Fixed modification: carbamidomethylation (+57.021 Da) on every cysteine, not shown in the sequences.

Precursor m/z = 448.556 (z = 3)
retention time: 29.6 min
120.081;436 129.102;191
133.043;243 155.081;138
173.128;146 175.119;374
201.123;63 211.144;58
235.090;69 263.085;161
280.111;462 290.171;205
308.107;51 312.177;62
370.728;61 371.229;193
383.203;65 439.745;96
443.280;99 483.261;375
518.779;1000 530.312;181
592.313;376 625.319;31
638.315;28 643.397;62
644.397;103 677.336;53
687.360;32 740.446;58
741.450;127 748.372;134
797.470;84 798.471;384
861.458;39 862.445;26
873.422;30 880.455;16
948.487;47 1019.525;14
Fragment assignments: {"175.12": "y1+", "290.17": "y4++", "383.20": "y6++", "439.75": "y7++", "483.26": "y8++", "518.78": "y9++", "592.31": "y10++", "308.11": "b2+", "677.34": "y5-NH3+", "748.37": "y6-NH3+", "861.46": "y7-NH3+", "948.49": "y8-NH3+", "1019.53": "y9-NH3+", "133.04": "a1+", "280.11": "a2+", "173.13": "internal SL-CO", "201.12": "internal SL", "120.08": "imm. F"}
Proposed sequence: CFASLADRFTR (very strong, 99%)
Elemental formula: C58H90N18O17S
Calculated mass: 1342.6452 Da
Bonds covered: 7 of 10
Protein: E3 ubiquitin-protein ligase HECTD1 (HECTD1, Q9ULT8)
Position in protein: 209-219
Protein's organism: Homo sapiens

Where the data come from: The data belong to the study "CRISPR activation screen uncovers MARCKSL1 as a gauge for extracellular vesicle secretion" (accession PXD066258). The sample comes from Homo sapiens. The study asks how cells balance plasma membrane budding and late endosome fusion in extracellular vesicle release, following up a CRISPRa screen that identified MARCKSL1 as a regulator of CD63 surface display. These runs are gel bands from TurboID proximity biotinylation pull-downs used to find MARCKSL1 interaction partners in human cells. TurboID streptavidin pull-down gel bands; reduction, alkylation, in-gel trypsin digestion. Proteolysis was carried out with trypsin. Fragmentation: HCD.